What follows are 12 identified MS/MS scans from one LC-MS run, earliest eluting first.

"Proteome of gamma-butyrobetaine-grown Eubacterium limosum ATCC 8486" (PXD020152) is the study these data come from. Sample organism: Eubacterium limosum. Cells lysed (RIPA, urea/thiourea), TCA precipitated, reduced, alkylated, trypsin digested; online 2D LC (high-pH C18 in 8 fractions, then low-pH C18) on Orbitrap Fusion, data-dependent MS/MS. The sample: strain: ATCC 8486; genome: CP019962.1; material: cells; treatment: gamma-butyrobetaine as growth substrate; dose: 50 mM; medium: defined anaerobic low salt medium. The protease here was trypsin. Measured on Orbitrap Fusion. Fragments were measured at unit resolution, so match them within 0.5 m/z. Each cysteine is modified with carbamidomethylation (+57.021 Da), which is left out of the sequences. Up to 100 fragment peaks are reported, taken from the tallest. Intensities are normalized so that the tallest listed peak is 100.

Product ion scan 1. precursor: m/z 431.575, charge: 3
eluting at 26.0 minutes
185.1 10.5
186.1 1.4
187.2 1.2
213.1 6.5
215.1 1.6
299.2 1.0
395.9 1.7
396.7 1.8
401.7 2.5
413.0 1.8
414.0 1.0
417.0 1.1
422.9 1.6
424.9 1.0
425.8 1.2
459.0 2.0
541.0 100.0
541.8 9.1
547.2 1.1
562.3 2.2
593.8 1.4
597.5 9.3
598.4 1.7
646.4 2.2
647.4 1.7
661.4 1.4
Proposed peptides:
1. VIYDAIEDVKK (0.99)
Calculated monoisotopic mass: 1291.7024 Da
Matched intensity: 78%
Bond coverage: 4 of 10
Fragment matches:
a2	185.1
b2	213.1
y7++	401.7
y9++	541.0
b5	562.3
y10++	597.5

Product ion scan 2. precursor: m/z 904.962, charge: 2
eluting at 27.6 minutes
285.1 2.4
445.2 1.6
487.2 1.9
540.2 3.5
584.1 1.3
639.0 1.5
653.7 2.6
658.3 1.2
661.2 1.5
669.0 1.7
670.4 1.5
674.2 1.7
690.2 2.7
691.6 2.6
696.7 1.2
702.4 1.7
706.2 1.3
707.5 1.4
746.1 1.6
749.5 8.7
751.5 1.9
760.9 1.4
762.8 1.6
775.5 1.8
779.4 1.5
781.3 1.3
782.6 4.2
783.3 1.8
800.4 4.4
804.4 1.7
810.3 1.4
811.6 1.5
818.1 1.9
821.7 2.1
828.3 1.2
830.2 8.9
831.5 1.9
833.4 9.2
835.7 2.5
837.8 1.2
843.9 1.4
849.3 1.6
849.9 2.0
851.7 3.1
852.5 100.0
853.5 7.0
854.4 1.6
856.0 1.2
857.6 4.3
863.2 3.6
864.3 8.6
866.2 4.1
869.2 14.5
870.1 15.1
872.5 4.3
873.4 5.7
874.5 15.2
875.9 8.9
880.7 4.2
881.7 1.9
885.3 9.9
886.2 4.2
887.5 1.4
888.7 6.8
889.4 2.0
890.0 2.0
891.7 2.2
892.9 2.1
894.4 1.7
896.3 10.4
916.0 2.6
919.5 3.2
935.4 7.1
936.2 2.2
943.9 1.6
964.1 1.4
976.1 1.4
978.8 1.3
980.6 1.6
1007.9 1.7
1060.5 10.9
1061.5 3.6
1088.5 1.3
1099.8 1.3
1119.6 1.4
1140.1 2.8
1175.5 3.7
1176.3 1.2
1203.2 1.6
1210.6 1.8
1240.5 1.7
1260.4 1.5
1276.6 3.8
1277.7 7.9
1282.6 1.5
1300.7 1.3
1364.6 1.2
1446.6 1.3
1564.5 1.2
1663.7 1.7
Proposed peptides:
1. KGVTFTDGEPFNAQAVK (0.90)
Calculated monoisotopic mass: 1807.9105 Da
Matched intensity: 13%
Bond coverage: 4 of 16
Fragment matches:
b3	285.1
b7	749.5
y8	874.5
b9	935.4
b9 13C	936.2
y10	1060.5
y10 13C	1061.5
y11	1175.5
y11 13C	1176.3

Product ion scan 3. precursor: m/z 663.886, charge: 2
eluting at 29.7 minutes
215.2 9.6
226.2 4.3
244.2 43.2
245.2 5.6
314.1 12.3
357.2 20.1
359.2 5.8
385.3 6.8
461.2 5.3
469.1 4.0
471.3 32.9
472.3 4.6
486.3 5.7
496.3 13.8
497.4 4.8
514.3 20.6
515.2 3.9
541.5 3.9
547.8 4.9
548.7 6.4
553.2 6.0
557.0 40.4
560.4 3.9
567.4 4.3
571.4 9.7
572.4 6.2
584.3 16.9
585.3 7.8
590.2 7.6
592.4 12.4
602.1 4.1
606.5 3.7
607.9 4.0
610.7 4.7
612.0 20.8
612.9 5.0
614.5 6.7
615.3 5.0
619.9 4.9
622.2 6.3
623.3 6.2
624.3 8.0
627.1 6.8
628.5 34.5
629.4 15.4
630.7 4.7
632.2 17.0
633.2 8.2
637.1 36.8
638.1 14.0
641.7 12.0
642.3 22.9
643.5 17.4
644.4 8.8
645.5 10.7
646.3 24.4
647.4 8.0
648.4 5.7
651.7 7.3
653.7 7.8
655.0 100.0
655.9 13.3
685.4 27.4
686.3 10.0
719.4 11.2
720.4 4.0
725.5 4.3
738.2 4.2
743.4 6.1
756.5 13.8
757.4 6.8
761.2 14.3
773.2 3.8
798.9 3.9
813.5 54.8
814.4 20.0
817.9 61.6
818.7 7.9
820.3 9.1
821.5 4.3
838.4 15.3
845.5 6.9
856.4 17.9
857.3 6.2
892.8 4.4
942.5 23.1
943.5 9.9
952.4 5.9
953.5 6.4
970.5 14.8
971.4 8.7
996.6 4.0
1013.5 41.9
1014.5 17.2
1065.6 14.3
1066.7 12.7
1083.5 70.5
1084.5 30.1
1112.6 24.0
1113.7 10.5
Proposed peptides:
1. TLVAEGATLNLPK (0.99)
Calculated monoisotopic mass: 1325.7555 Da
Matched intensity: 61%
Bond coverage: 10 of 12
Fragment matches:
b2	215.2
y2-H2O	226.2
y2	244.2
b3	314.1
y3	357.2
b4	385.3
y4	471.3
y4 13C	472.3
a5	486.3
b5-H2O	496.3
b5-H2O 13C	497.4
b5	514.3
b5 13C	515.2
b6-H2O	553.2
y11++	557.0
y5-NH3	567.4
b6	571.4
y5	584.3
y5 13C	585.3
b7-H2O	624.3
b7	642.3
p-H2O++	655.0
y6	685.4
y6 13C	686.3
b8	743.4
y7	756.5
y7 13C	757.4
y8	813.5
y8 13C	814.4
b9-H2O	838.4
b9	856.4
b9 13C	857.3
y9	942.5
y9 13C	943.5
b10-H2O	952.4
b10-NH3	953.5
b10	970.5
b10 13C	971.4
y10-NH3	996.6
y10	1013.5
y10 13C	1014.5
b11-H2O	1065.6
b11	1083.5
b11 13C	1084.5
y11	1112.6
y11 13C	1113.7

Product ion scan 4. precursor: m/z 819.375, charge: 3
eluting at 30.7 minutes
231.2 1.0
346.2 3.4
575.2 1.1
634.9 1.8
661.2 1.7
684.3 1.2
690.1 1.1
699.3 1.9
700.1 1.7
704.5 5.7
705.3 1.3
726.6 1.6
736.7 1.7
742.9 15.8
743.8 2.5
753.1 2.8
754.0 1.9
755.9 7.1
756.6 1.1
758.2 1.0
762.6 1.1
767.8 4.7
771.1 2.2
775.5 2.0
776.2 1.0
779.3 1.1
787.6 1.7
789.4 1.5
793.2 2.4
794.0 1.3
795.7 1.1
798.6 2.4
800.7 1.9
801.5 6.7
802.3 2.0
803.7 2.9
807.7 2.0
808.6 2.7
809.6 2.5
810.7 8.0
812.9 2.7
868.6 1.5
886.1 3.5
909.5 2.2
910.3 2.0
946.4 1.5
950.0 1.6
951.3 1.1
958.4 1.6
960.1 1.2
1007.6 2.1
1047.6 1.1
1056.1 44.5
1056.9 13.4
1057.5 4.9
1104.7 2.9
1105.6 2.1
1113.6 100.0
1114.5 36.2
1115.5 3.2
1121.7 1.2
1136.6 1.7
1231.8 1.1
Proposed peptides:
1. TEDPDQFIIEYKDDATAGNGEK (0.90)
Calculated monoisotopic mass: 2455.1027 Da
Matched intensity: 54%
Bond coverage: 5 of 21
Fragment matches:
b3	346.2
y19+++	704.5
y20+++	742.9
y14++	755.9
y16++	886.1
y18++	1007.6
y19++	1056.1
y20-H2O++	1104.7
y20++	1113.6

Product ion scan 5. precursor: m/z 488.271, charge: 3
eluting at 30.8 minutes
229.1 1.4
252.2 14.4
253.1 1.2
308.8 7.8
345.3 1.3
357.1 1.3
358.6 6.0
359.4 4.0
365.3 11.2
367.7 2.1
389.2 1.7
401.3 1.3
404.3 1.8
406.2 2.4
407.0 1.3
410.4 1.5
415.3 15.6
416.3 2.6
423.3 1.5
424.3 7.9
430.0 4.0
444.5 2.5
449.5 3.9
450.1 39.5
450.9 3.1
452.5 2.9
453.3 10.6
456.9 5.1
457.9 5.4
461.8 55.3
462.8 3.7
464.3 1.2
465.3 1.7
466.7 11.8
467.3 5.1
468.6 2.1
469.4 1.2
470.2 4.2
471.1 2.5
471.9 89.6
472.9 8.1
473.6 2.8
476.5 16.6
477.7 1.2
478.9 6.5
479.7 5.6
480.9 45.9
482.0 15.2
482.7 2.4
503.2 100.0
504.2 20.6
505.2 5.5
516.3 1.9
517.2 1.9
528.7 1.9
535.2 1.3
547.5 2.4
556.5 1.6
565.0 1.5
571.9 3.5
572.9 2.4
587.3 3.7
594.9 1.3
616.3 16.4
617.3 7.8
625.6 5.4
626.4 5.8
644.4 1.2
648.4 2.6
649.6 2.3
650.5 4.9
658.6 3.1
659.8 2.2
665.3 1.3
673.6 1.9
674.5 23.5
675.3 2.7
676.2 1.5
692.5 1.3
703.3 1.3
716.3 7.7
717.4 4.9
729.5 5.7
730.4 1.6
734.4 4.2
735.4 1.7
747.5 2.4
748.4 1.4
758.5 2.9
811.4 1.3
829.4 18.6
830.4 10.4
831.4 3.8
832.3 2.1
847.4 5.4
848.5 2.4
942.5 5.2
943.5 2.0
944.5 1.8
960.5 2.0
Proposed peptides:
1. EKYLAELLPMQK (0.99)
Calculated monoisotopic mass: 1461.7901 Da
Matched intensity: 51%
Bond coverage: 4 of 11
Fragment matches:
y4++	252.2
y6++	365.3
b6++	367.7
y3	406.2
b7-H2O++	415.3
b7++	424.3
b8-H2O++	471.9
b8++	480.9
y4	503.2
y4 13C	504.2
b5-H2O	587.3
y5	616.3
y5 13C	617.3
y6	729.5
y6 13C	730.4
b6	734.4
b6 13C	735.4
b7-H2O	829.4
b7-H2O 13C	830.4
b7	847.4
b7 13C	848.5
b8	960.5

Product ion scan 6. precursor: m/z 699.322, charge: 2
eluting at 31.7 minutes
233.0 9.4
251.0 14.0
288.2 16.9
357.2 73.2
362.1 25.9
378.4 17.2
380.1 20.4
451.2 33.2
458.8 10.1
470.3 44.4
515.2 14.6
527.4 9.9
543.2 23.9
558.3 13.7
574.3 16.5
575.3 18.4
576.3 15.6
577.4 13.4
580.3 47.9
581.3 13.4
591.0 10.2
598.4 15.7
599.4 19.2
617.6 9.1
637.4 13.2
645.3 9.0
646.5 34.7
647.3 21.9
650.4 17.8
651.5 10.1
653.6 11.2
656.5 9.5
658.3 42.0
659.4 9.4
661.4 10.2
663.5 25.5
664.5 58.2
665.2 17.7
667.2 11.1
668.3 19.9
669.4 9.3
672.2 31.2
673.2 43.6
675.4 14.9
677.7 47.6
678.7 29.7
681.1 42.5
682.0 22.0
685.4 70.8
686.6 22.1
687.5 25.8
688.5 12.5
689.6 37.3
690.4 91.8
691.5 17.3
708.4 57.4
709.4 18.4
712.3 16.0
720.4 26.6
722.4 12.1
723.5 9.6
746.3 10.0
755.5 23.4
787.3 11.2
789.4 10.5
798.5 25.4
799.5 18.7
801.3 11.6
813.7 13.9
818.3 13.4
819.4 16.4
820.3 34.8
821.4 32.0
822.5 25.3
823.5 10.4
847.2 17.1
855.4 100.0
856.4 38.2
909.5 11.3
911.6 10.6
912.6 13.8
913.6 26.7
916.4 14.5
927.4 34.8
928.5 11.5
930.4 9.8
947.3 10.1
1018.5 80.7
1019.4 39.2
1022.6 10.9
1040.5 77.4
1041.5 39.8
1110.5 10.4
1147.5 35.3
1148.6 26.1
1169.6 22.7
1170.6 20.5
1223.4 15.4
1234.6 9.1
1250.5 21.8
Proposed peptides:
1. YSEYFQEYLR (0.99)
Calculated monoisotopic mass: 1396.6299 Da
Matched intensity: 34%
Bond coverage: 9 of 9
Fragment matches:
b2-H2O	233.0
b2	251.0
y2	288.2
b3-H2O	362.1
b3	380.1
y3	451.2
a4	515.2
b4	543.2
y8++	574.3
y4	580.3
y4 13C	581.3
b5-H2O	672.2
p-H2O++	690.4
y5	708.4
y5 13C	709.4
b6-NH3	801.3
b6	818.3
y6	855.4
y6 13C	856.4
b7	947.3
y7	1018.5
y7 13C	1019.4
b8	1110.5
y8	1147.5
y8 13C	1148.6
b9	1223.4
y9	1234.6

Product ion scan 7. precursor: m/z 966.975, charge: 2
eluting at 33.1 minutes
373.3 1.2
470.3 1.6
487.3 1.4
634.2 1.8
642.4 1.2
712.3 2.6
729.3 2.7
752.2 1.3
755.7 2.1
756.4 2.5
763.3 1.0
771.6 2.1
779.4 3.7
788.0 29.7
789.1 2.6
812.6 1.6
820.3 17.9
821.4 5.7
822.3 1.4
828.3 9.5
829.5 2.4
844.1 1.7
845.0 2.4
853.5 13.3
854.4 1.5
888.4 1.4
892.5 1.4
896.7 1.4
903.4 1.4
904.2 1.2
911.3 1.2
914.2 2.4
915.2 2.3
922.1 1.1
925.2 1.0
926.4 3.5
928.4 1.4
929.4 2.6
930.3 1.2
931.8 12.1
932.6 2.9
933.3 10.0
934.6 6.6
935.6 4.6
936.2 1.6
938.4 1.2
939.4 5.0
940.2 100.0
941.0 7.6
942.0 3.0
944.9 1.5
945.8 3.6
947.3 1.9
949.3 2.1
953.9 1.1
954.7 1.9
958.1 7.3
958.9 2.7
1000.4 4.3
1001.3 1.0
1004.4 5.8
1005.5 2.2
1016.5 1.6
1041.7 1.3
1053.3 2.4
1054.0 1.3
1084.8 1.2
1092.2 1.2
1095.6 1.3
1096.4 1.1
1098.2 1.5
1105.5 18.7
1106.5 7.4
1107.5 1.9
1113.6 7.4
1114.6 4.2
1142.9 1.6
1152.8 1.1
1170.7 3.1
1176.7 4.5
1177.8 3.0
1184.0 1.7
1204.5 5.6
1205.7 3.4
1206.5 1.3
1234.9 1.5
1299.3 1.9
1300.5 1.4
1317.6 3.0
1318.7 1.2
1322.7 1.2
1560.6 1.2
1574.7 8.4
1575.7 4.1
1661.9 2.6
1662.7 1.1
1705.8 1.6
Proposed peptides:
1. VQMPCLVTALGEM[Oxidation]NTPR (0.99)
Calculated monoisotopic mass: 1931.9267 Da
Matched intensity: 42%
Bond coverage: 9 of 16
Fragment matches:
b6-NH3	712.3
b6	729.3
y14++	788.0
y7	820.3
y7 13C	821.4
b7	828.3
b7 13C	829.5
y15++	853.5
b8	929.4
b8 13C	930.3
y8	933.3
p-H2O++	958.1
b9	1000.4
b9 13C	1001.3
y9	1004.4
y9 13C	1005.5
y10	1105.5
y10 13C	1106.5
b10	1113.6
b10 13C	1114.6
y11	1204.5
y12	1317.6
y12 13C	1318.7
y14	1574.7
y14 13C	1575.7
b15	1661.9
b15 13C	1662.7

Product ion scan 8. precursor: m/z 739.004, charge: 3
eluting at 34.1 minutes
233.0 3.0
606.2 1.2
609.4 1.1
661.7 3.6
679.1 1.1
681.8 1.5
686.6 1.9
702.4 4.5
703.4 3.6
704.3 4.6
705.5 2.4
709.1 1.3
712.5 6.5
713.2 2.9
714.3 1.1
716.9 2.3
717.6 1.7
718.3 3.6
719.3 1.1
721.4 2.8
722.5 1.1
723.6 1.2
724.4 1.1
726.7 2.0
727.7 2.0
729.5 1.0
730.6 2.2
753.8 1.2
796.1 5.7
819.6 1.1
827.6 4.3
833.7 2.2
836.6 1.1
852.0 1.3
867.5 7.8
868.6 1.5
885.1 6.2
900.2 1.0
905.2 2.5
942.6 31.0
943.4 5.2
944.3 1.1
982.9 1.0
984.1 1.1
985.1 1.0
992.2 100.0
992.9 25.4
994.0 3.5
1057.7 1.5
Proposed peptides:
1. TMVDDFCESYKEYLTVSK (0.90)
Calculated monoisotopic mass: 2213.9861 Da
Matched intensity: 55%
Bond coverage: 4 of 17
Fragment matches:
b2	233.0
y16+++	661.7
y13++	827.6
y14++	885.1
y15++	942.6
y16++	992.2

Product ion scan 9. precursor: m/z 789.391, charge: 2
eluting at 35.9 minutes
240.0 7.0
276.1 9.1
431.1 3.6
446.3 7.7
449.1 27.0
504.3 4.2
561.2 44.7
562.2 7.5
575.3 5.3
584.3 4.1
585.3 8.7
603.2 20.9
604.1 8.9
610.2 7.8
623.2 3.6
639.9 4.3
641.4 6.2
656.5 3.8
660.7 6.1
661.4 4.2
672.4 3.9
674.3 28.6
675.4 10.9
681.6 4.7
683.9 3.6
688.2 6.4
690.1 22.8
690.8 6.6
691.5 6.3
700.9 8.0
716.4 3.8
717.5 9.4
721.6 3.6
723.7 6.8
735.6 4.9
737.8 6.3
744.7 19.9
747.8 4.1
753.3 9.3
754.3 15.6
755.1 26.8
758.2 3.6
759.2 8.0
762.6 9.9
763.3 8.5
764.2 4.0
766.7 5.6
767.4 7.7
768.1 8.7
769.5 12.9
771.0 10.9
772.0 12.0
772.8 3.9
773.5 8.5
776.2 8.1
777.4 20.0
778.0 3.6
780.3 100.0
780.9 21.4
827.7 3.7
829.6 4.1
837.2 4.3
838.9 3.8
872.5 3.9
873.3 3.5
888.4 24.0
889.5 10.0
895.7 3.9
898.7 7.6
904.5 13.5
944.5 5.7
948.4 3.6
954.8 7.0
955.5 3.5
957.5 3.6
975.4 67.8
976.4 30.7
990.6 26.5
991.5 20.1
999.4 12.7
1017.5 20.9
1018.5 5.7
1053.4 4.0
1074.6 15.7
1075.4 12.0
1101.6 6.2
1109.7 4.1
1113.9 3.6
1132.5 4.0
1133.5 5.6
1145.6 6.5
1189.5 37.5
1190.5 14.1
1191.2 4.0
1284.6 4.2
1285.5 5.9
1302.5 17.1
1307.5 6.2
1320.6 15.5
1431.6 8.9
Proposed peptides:
1. GSLMDVSDVIDGIEK (0.99)
Calculated monoisotopic mass: 1576.7654 Da
Matched intensity: 54%
Bond coverage: 11 of 14
Fragment matches:
b3-H2O	240.0
y2	276.1
y4	446.3
b5	504.3
y5	561.2
y5 13C	562.2
b6-H2O	585.3
b6	603.2
b6 13C	604.1
y6	674.3
y6 13C	675.4
b7	690.1
y13++	717.5
p-H2O++	780.3
y8	888.4
y8 13C	889.5
b9	904.5
y9	975.4
y9 13C	976.4
b10-H2O	999.4
b10	1017.5
b10 13C	1018.5
y10	1074.6
y10 13C	1075.4
b11	1132.5
y11	1189.5
y11 13C	1190.5
b13-H2O	1284.6
b13	1302.5
y12	1320.6
b14	1431.6

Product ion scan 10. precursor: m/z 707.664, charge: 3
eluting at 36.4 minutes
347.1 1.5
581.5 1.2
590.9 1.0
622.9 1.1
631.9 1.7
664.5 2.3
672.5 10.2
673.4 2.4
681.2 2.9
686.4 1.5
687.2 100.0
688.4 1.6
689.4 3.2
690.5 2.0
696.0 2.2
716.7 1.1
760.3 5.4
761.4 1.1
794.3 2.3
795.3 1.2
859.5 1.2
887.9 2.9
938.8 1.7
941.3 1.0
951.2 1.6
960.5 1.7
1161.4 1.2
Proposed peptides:
1. SDAEDYIFGYTVANDITAR (0.90)
Calculated monoisotopic mass: 2119.9698 Da
Matched intensity: 21%
Bond coverage: 6 of 18
Fragment matches:
y12++	664.5
b12-H2O++ or y6-NH3	672.5
b6	681.2
y6	689.4
y7	760.3
y7 13C	761.4
b7	794.3
b7 13C	795.3
b16++	887.9
y9	960.5

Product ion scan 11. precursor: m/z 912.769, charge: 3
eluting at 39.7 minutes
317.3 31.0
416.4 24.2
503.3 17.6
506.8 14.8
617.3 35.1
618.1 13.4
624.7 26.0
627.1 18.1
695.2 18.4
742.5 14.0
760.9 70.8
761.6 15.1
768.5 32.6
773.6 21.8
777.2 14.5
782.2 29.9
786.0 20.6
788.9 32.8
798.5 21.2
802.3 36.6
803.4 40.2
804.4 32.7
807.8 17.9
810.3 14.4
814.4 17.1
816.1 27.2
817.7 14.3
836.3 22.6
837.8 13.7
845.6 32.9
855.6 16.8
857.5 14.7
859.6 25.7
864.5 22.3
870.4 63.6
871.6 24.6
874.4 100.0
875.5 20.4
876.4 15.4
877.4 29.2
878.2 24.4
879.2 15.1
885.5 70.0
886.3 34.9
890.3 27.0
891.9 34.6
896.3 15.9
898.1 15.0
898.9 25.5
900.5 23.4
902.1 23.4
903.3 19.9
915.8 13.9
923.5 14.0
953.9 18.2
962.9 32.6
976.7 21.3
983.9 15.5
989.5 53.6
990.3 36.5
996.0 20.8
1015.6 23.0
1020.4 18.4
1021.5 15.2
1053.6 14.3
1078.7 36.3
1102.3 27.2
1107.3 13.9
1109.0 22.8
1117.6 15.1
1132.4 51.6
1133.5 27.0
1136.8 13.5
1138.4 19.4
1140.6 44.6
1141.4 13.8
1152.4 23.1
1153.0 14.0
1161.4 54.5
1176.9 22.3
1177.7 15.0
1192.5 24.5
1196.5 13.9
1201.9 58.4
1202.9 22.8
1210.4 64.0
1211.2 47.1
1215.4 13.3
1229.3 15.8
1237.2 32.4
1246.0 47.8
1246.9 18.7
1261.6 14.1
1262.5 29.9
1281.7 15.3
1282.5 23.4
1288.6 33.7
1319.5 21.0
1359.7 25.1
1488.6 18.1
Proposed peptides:
1. TLNDEGFEILNIEQMGEWNSVAAR (0.90)
Calculated monoisotopic mass: 2735.2861 Da
Matched intensity: 29%
Bond coverage: 15 of 23
Fragment matches:
y3	317.3
y4	416.4
y5	503.3
y6	617.3
y6 13C	618.1
b7	777.2
y7	803.4
y15++	859.6
b15++	874.4
y16++	915.8
y9	989.5
y9 13C	990.3
b19++	1117.6
b10	1132.4
b10 13C	1133.5
b20++	1161.4
b21++	1210.4
b22-H2O++	1237.2
b22++	1246.0
y22++	1261.6
b23++	1281.7
b12	1359.7
b13	1488.6

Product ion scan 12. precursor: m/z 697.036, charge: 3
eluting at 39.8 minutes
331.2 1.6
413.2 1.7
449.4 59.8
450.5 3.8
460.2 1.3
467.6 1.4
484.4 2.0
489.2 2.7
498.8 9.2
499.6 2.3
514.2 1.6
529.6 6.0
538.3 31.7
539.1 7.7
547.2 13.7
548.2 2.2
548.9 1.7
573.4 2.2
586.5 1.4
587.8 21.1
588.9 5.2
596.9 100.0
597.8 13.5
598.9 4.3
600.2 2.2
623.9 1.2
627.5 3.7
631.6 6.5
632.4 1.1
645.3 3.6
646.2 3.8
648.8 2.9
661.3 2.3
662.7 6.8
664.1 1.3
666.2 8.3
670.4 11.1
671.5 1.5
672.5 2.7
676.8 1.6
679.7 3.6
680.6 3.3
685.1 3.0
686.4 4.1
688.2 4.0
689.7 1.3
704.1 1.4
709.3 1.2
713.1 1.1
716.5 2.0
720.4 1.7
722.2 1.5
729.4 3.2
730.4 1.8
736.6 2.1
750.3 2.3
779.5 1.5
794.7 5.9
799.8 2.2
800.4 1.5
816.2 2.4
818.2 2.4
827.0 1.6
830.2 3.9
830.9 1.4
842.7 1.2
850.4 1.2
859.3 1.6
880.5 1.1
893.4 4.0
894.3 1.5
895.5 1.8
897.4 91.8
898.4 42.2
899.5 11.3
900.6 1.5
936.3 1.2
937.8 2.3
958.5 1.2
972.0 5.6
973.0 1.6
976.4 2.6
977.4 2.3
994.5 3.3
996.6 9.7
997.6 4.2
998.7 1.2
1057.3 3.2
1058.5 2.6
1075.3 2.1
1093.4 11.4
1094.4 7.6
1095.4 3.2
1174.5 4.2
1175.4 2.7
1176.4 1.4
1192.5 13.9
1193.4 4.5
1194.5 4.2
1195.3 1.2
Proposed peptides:
1. EELCDFVTVVPAGVIELAK (0.99)
Calculated monoisotopic mass: 2088.0813 Da
Matched intensity: 65%
Bond coverage: 7 of 18
Fragment matches:
y9++	449.4
y10++	498.8
b9-H2O++	538.3
b9++	547.2
y5	573.4
b10-H2O++	587.8
b10++	596.9
y6	672.5
y7	729.4
y7 13C	730.4
b7	893.4
b7 13C	894.3
y9	897.4
y9 13C	898.4
b8-H2O	976.4
b8	994.5
y10	996.6
y10 13C	997.6
b9	1093.4
b9 13C	1094.4
b10	1192.5
b10 13C	1193.4